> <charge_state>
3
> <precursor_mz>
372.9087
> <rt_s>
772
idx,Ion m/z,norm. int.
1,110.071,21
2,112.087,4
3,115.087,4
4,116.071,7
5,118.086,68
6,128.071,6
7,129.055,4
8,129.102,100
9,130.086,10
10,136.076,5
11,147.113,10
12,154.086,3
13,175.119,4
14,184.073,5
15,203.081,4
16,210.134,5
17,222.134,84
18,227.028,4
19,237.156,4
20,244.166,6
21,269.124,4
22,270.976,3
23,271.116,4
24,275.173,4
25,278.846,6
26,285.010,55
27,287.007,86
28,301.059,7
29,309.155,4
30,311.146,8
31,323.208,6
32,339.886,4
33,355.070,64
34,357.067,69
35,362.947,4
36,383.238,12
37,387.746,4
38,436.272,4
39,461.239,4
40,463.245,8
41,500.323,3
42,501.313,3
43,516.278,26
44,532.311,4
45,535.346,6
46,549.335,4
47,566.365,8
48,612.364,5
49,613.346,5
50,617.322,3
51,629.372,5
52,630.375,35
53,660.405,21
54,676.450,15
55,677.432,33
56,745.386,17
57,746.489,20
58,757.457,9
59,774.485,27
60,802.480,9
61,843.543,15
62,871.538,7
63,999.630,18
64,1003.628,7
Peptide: RRVHKPPKV - 0.99
Modifications: none; Calculated monoisotopic mass: 1115.7040 Da; Bonds covered: 5 of 8; From protein: Alpha-actinin-4 (ACTN4, O43707); Organism: Homo sapiens; Observed mass: 1115.704 Da
Matched peaks:
110.071,immonium H
112.087,immonium R-NH3
118.086,y1
275.173,b4^2
323.208,int. KPP
387.746,b6^2
436.272,b7^2
500.323,b8^2
532.311,b4-NH3
549.335,b4
660.405,b5-NH3
677.432,b5
746.489,a6
757.457,b6-NH3
774.485,b6
843.543,a7
871.538,b7
999.630,b8

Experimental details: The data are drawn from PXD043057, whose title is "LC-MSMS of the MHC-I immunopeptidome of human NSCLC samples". Species: Homo sapiens. The sample: material: lung tumor tissue; clinical group: non-small cell lung carcinoma; extract: MHC class I immunoprecipitation (W6/32), eluted peptides. Undigested sample; no protease applied. Instrument for these spectra: orbitrap.